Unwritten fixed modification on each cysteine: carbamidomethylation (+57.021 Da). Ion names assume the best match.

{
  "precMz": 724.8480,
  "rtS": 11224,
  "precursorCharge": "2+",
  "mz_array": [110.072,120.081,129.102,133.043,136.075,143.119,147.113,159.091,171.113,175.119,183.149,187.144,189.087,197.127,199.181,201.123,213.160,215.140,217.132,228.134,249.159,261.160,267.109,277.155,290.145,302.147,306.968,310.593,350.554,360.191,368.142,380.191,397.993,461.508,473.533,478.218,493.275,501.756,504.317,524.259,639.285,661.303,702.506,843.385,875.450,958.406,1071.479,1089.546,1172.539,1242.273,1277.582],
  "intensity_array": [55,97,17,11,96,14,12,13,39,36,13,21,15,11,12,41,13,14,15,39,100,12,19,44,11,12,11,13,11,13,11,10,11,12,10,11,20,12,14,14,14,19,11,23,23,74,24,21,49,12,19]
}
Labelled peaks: 175.12 = y1+ | 524.26 = y4+ | 639.29 = y5+ | 843.39 = y7+ | 958.41 = y8+ | 1071.48 = y9+ | 1172.54 = y10+ | 277.16 = b2+ | 360.19 = b3-H2O+ | 249.16 = a2+ | 187.14 = internal LT-CO | 197.13 = internal LT-H2O | 215.14 = internal LT | 120.08 = F immonium | 136.08 = Y immonium
Interpretation: YLTLDGFDAMFR
Confidence in the match: very strong, 99%
Other candidates: none found
Mods: none
Molecular formula: C67H97N15O19S
Precursor mass error: +0.6 ppm
Explained intensity: 51%
Taxon: Homo sapiens
Precursor neutral mass: 1447.681 Da

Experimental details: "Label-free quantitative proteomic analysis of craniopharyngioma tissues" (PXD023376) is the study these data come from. Origin (species): Homo sapiens. The sample: material: tumor tissue; clinical group: adamantinomatous craniopharyngioma. Digestion was done with trypsin. The instrument was Q Exactive Plus, and the fragmentation method was HCD.